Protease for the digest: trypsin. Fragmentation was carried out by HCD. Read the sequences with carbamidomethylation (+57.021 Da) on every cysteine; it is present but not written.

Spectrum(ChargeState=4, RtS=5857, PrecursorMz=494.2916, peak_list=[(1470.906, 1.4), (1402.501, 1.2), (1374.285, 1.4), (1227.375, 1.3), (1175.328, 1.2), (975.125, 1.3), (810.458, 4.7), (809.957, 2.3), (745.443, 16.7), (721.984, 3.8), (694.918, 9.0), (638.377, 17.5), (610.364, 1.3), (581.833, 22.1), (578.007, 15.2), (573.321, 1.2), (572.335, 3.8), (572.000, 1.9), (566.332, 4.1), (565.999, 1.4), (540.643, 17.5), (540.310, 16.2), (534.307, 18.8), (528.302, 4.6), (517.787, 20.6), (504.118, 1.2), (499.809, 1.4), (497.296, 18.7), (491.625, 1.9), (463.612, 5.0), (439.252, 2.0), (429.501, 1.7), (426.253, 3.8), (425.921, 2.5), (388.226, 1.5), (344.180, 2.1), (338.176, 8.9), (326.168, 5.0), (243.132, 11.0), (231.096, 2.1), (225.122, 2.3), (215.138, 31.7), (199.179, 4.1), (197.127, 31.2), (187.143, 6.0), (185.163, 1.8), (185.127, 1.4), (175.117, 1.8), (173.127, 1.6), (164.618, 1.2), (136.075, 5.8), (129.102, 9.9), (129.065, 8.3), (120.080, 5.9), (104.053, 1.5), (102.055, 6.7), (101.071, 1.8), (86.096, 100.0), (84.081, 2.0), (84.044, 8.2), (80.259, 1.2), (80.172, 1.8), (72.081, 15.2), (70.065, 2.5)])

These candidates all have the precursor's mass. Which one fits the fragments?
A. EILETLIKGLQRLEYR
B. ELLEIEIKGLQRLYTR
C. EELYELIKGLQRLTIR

Answer: A

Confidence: near certain
Annotation: 86.096 L/I immonium | 215.138 a2 | 581.833 y9^2 | 517.787 y8^2 | 497.296 y12^3 | 540.643 y13^3 M+1 | 638.377 y10^2 | 745.443 y12^2 | 540.310 y13^3 | 578.007 y14^3 | 243.132 b2 | 694.918 y11^2 | 338.176 y2 | 84.044 E-18 immonium | 102.055 a1 | 136.075 Y immonium | 463.612 y11^3 | 326.168 internal LET-18 | 810.458 b14-17^2 | 426.253 y10^3 M+1 | 425.921 y10^3 | 809.957 y13^2 | 225.122 b2-18 | 231.096 internal ET | 344.180 internal LET | 84.081 K-17 immonium | 175.117 y1 | 101.071 Q immonium | 388.226 y9^3 | 573.321 y9-17^2